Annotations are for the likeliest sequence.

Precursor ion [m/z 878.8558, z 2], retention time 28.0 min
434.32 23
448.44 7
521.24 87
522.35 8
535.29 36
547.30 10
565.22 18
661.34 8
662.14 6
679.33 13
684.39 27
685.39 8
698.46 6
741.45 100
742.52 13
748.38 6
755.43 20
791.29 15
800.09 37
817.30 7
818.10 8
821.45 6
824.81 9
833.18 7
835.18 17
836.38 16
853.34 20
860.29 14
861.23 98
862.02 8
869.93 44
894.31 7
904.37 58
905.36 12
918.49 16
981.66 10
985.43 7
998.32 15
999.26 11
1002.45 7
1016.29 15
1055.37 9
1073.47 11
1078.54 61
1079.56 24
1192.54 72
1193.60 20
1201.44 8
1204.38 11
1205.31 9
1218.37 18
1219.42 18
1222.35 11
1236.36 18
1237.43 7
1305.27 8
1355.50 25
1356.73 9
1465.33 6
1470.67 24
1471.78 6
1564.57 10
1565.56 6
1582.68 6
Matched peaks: y3+ 434.32, y4+ 521.24, y5+ 684.39, y6+ 741.45, y7+ 904.37, y8+ 1078.54, y9+ 1192.54, y10+ 1355.50, y11+ 1470.67, y12++ 800.09, b5+ 565.22, b6+ 679.33, b7+ 853.34, b8+ 1016.29, b9+ 1073.47, b10+ 1236.36, b13+ 1582.68, b5-H2O+ 547.30, b6-H2O+ 661.34, b8-H2O+ 998.32, b9-H2O+ 1055.37, b10-H2O+ 1218.37, b13-H2O+ 1564.57, prec-H2O++ 869.93, y4+ isotope 522.35, y5+ isotope 685.39, y6+ isotope 742.52, y7+ isotope 905.36, b8-H2O+ isotope 999.26, y8+ isotope 1079.56, y9+ isotope 1193.60, b10+ isotope 1237.43, y11+ isotope 1471.78
Match: GTQDYNC[Propionamide]YGYSC[Carbamidomethyl]VR
Certainty: 0.90
Other possibilities: none
Mods: propionamide on C7 and carbamidomethylation on C12
Molecular formula: C73H105N21O26S2
Error: -0.6 ppm
Backbone bonds with an ion: 11 of 13
Precursor neutral mass: 1755.697 Da

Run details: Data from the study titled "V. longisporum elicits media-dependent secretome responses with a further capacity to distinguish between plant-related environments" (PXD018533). The sample was prepared from Verticillium longisporum. Sample details: strain: Vl43; material: culture supernatant (exoproteome); medium: simulated xylem medium; time: 4 days in test medium after 4 days pre-culture. Cleavage enzyme: trypsin. Spectra were acquired by CID fragmentation; the instrument was LTQ Orbitrap Velos. The fragment scans are low resolution (about ±0.5 m/z).